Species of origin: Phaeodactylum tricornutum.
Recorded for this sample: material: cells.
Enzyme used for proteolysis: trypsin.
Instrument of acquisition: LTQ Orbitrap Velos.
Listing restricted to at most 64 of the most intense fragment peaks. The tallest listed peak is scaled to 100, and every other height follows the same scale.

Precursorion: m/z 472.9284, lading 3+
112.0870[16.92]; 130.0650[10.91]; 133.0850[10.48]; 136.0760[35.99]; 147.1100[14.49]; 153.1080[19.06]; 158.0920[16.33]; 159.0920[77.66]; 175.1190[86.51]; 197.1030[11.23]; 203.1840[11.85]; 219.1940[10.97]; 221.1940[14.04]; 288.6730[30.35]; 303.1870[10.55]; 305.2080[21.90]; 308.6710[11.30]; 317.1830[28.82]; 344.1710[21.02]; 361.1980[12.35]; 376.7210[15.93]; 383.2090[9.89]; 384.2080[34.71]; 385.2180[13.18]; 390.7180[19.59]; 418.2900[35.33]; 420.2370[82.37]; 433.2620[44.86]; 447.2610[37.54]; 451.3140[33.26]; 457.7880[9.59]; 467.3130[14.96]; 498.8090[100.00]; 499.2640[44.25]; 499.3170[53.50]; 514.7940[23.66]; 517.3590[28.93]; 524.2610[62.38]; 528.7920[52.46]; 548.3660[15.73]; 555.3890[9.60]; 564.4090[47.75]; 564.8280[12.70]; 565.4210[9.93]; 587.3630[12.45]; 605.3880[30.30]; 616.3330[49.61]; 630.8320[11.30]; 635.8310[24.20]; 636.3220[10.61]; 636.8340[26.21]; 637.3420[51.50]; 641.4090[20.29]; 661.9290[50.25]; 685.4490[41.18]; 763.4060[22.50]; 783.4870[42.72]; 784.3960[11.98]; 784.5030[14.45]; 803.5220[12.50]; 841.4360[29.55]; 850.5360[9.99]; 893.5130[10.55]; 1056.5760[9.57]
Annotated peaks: y(1) 175.12, y(2) 361.20, y(3) 524.26, y(4) 637.34, y(6) 841.44, b(1) 420.24, b(2)(2+) 288.67, b(3)(2+) 317.18, b(4)(2+) 390.72, b(5) 893.51, b(5)(2+) 447.26, b(6) 1056.58, b(6)(2+) 528.79, y(1)-17 158.09, y(2)-17 344.17, b(3)-17 616.33, b(3)-17(2+) 308.67, b(4)-17 763.41, imm. R-17 112.09, imm. Y 136.08, imm. W 159.09
First choice: (+304.21)-DRGFIYWR [confident, 99%]
Modified residues: an iTRAQ 8-plex tag on the N-terminus | Chemical formula: C60[13C]7H97N18[15N]O15 | Monoisotopic mass: 1415.7617 Da | Precursor mass error: +1.2 ppm | Intensity explained: 43% | Cleavages seen: 7 of 7 | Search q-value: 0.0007 | Organism: Phaeodactylum tricornutum